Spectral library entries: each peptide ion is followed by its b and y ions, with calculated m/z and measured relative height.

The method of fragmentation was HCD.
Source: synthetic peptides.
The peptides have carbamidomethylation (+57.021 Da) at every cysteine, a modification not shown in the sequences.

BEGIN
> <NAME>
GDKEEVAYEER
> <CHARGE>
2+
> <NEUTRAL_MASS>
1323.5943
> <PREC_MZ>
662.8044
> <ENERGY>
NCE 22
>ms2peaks
#1 175.119 12 y1
#2 301.151 21 b3
#3 304.162 35 y2
#4 430.193 37 b4
#5 433.204 19 y3
#6 559.236 34 b5
#7 576.780 100 y9^2
#8 596.267 42 y4
#9 634.294 7 y10^2
#10 658.304 61 b6
#11 667.305 100 y5
#12 729.341 29 b7
#13 766.373 53 y6
#14 892.405 11 b8
#15 895.416 57 y7
#16 1021.447 18 b9
#17 1024.458 66 y8
END

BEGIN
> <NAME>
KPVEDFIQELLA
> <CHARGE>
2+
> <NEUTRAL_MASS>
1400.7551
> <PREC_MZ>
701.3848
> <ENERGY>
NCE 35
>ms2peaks
#1 203.139 69 y2
#2 226.155 3 b2
#3 316.223 3 y3
#4 325.223 9 b3
#5 358.684 2 b6^2
#6 415.226 11 b7^2
#7 445.266 1 y4
#8 454.266 7 b4
#9 479.256 34 b8^2
#10 543.777 60 b9^2
#11 569.293 9 b5
#12 573.324 1 y5
#13 600.319 8 b10^2
#14 716.361 37 b6
#15 829.445 66 b7
#16 957.504 32 b8
#17 1086.547 100 b9
#18 1199.631 48 b10
END

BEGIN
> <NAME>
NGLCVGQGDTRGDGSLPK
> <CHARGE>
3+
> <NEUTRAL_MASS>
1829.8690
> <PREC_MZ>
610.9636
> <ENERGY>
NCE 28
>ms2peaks
#1 147.113 8 y1
#2 172.072 18 b2
#3 244.166 27 y2
#4 285.156 28 b3
#5 445.186 4 b4
#6 465.754 14 y9^2
#7 501.303 6 y5
#8 544.255 3 b5
#9 551.778 9 y11^2
#10 601.276 12 b6
#11 615.807 3 y12^2
#12 616.330 2 y6
#13 644.318 71 y13^2
#14 693.852 48 y14^2
#15 773.868 100 y15^2
#16 830.410 10 y16^2
#17 858.920 5 y17^2
#18 930.500 3 y9
#19 1002.431 18 b10
END

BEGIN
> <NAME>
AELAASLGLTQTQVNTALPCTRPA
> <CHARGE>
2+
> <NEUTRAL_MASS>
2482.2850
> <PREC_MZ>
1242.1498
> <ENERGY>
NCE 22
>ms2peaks
#1 343.209 1 y3
#2 444.257 2 y4
#3 543.277 1 b6
#4 604.287 1 y5
#5 656.361 3 b7
#6 701.340 100 y6
#7 713.383 2 b8
#8 814.424 15 y7
#9 826.467 4 b9
#10 885.461 5 y8
#11 927.515 3 b10
#12 971.015 1 y18^2
#13 986.509 4 y9
#14 1014.531 3 y19^2
#15 1055.573 2 b11
#16 1085.568 1 y21^2
#17 1100.552 9 y10
#18 1149.099 5 b22^2
#19 1156.621 3 b12
#20 1199.620 5 y11
#21 1284.679 2 b13
#22 1327.679 4 y12
#23 1383.748 5 b14
#24 1428.726 5 y13
#25 1497.791 1 b15
#26 1556.785 3 y14
#27 1598.838 1 b16
#28 1657.833 2 y15
#29 1669.875 4 b17
#30 1782.960 11 b18
#31 1827.938 1 y17
END

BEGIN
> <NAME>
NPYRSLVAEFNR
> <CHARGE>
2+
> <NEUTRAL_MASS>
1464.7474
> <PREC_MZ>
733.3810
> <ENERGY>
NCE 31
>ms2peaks
#1 175.119 83 y1
#2 212.103 13 b2
#3 289.162 10 y2
#4 375.166 14 b3
#5 436.230 82 y3
#6 451.248 8 b8^2
#7 515.769 14 b9^2
#8 531.267 35 b4
#9 546.301 14 y9^2
#10 565.273 19 y4
#11 618.299 11 b5
#12 627.833 19 y10^2
#13 636.310 53 y5
#14 676.359 30 y11^2
#15 731.383 15 b6
#16 735.378 41 y6
#17 830.452 31 b7
#18 848.462 24 y7
#19 901.489 29 b8
#20 935.495 83 y8
#21 1030.532 100 b9
#22 1177.600 19 b10
#23 1291.643 32 b11
END

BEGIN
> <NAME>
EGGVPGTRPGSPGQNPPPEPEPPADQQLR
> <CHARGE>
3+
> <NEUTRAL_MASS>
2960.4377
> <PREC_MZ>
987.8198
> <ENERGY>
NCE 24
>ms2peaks
#1 175.119 1 y1
#2 187.071 1 b2
#3 244.093 4 b3
#4 288.203 1 y2
#5 343.161 6 b4
#6 414.222 1 y7^2
#7 416.262 1 y3
#8 440.214 1 b5
#9 462.749 15 y8^2
#10 497.235 1 b6
#11 544.320 3 y4
#12 575.796 8 y10^2
#13 598.283 1 b7
#14 639.315 1 b14^2
#15 659.347 1 y5
#16 688.844 3 y12^2
#17 696.337 7 b15^2
#18 730.384 1 y6
#19 737.370 14 y13^2
#20 744.863 9 b16^2
#21 754.384 3 b8
#22 785.897 100 y14^2
#23 793.390 5 b17^2
#24 827.437 1 y7
#25 841.916 1 b18^2
#26 842.918 6 y15^2
#27 906.437 6 b19^2
#28 906.947 5 y16^2
#29 908.458 1 b10
#30 924.490 11 y8
#31 935.458 1 y17^2
#32 983.984 5 y18^2
#33 995.490 3 b11
#34 1019.485 3 b21^2
#35 1053.532 1 y9
#36 1104.538 2 y21^2
#37 1149.565 1 b13
#38 1150.585 14 y10
#39 1182.588 1 y22^2
#40 1209.570 1 b25^2
#41 1233.112 1 y23^2
#42 1261.623 1 y24^2
#43 1273.599 1 b26^2
#44 1277.623 3 b14
#45 1279.628 1 y11
#46 1310.149 14 y25^2
#47 1376.680 7 y12
#48 1391.666 29 b15
#49 1473.733 9 y13
#50 1488.719 1 b16
#51 1570.786 2 y14
#52 1811.867 1 b19
#53 1812.887 1 y16
END

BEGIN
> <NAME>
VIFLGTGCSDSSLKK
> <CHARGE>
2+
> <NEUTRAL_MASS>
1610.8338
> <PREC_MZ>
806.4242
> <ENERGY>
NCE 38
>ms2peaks
#1 147.113 43 y1
#2 213.160 100 b2
#3 275.208 7 y2
#4 360.228 30 b3
#5 562.356 11 y5
#6 981.467 19 y9
#7 1082.515 7 y10
#8 1139.536 65 y11
#9 1252.620 9 y12
END

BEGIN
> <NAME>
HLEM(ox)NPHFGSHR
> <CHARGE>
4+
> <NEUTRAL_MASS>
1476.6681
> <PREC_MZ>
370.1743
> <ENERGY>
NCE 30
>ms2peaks
#1 156.593 16 y2^2
#2 175.119 48 y1
#3 200.109 6 y3^2
#4 228.619 4 y4^2
#5 247.458 4 y6^3
#6 251.150 81 b2
#7 264.118 1 b4^2
#8 279.809 37 y7^3
#9 302.154 26 y5^2
#10 312.178 22 y2
#11 370.683 86 y6^2
#12 380.193 42 b3
#13 399.210 17 y3
#14 419.209 47 y7^2
#15 438.195 11 b7^2
#16 456.231 70 y4
#17 527.228 13 b4
#18 540.240 3 b9^2
#19 549.749 1 y9^2
#20 603.300 100 y5
#21 740.359 14 y6
#22 837.411 6 y7
END

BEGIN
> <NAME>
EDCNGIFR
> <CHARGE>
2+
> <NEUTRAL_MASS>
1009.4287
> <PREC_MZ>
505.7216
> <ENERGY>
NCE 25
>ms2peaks
#1 175.119 28 y1
#2 245.077 7 b2
#3 303.672 1 y5^2
#4 322.187 100 y2
#5 383.687 21 y6^2
#6 405.107 4 b3
#7 435.271 15 y3
#8 441.200 4 y7^2
#9 492.293 57 y4
#10 519.150 1 b4
#11 576.172 1 b5
#12 606.336 45 y5
#13 689.256 1 b6
#14 766.366 26 y6
#15 881.393 6 y7
END

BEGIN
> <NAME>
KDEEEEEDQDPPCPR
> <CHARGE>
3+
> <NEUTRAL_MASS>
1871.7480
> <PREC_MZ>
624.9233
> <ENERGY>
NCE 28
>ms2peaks
#1 244.129 2 b2
#2 265.131 5 y4^2
#3 272.172 6 y2
#4 313.658 78 y5^2
#5 371.171 3 y6^2
#6 373.172 4 b3
#7 380.653 1 b6^2
#8 432.202 3 y3
#9 435.200 1 y7^2
#10 445.175 1 b7^2
#11 502.214 8 b4
#12 502.688 3 b8^2
#13 529.255 32 y4
#14 566.717 1 b9^2
#15 626.308 100 y5
#16 631.257 14 b5
#17 741.335 11 y6
#18 760.300 18 b6
#19 869.393 2 y7
#20 889.342 18 b7
#21 1004.369 16 b8
#22 1132.428 3 b9
#23 1247.455 22 b10
END